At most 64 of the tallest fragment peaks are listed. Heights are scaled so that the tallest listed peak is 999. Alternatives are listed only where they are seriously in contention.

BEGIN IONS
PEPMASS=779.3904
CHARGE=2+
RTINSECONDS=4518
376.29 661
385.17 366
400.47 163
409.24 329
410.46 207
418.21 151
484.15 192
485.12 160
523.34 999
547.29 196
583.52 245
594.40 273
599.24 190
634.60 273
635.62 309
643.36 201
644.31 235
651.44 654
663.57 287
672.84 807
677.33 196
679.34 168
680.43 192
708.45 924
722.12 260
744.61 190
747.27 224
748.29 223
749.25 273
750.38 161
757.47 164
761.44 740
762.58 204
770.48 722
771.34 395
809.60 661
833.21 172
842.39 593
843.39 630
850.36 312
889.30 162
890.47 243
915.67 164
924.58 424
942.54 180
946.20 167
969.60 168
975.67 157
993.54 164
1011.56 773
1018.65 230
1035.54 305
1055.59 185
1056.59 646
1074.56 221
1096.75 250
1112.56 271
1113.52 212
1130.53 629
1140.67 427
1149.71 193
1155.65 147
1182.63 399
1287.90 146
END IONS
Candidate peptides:
1. NVGFESDTGGAFK[TMT6plex] [99%]
Molecular formula: C66[13C]4H105N16[15N]O23; Calculated monoisotopic mass: 1556.7674 Da; Precursor mass error: -0.7 ppm; Backbone bonds with an ion: 11 of 12; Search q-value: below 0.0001; Protein match: Nuclear pore complex protein Nup50 (NUP50, Q9UKX7); Residues: 47-59
Interpreted peaks:
523.34  y_2
708.45  y_5
672.84  y_11(2+)
1011.56  y_8
770.48  prec-H2O(2+)
809.60  y_6
376.29  y_1
651.44  y_4
1140.67  y_9
924.58  y_7
1182.63  b_12
850.36  b_8
1035.54  b_11
594.40  y_3
749.25  b_7
890.47  b_9-NH3
644.31  y_10(2+)
547.29  b_5
993.54  y_8-H2O
889.30  b_9-H2O
750.38  b_7 iso1
418.21  b_4

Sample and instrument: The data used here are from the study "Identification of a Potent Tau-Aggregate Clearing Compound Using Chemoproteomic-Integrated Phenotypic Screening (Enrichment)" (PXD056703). Source organism: Homo sapiens. Recorded for this sample: strain: SH-SY5Y; material: cell lysate; extract: streptavidin enrichment of probe-labelled proteins. Protease for the digest: trypsin. MS/MS on Orbitrap Fusion Lumos, fragmentation by CID. MS2 resolution: low (0.5 m/z tolerance).